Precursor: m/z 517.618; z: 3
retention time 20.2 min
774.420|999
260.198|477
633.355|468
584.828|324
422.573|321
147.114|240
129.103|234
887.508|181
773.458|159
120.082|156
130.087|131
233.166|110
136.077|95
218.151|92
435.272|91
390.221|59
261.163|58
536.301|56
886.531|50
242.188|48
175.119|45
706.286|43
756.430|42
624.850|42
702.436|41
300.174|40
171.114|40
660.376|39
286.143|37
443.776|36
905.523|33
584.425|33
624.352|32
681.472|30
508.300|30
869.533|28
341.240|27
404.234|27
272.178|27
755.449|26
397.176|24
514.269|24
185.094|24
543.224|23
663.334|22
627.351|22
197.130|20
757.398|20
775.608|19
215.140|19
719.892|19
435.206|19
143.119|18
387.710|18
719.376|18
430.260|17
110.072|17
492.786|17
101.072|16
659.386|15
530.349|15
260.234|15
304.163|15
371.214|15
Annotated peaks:
  143.119 a2
  171.114 b2
  175.119 y1
  286.143 b3
  397.176 internal-DPPS
  422.573 y12+++
  435.272 y8++
  492.786 y9++
  536.301 y10++
  584.828 y11++
  624.352 y12-H2O++
  624.850 y12-NH3++
  633.355 y12++
  719.376 y14++
  869.533 y8
Call: LGDPPSDGLPASLRR
Probability: 0.99
Also possible: -
Modified residues: none
Matched intensity: 28%
Source protein: tRNA uridine 5-carboxymethylaminomethyl modification enzyme MnmG (mnmG, A0A4P6HPA1)
Residues whose order the peaks leave open: G8-R14
Probable co-eluting peptide: FLIREDLK (2+), giving y1 147.114, y2 260.198, b2 261.163, b4 530.349, b5 659.386, y6 773.458, b6 774.420, b7 887.508

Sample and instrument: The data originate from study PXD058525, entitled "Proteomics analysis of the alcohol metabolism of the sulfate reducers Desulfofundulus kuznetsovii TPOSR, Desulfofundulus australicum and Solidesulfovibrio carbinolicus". The sample: material: cells; genotype: wild type; treatment: electron donor: ethanol; dose: 20 mM; medium: sulfate basal medium with cobalt and vitamin B12; time: mid-exponential phase. Protease: trypsin. The spectra come from Orbitrap Exploris 480, and fragmentation was by HCD.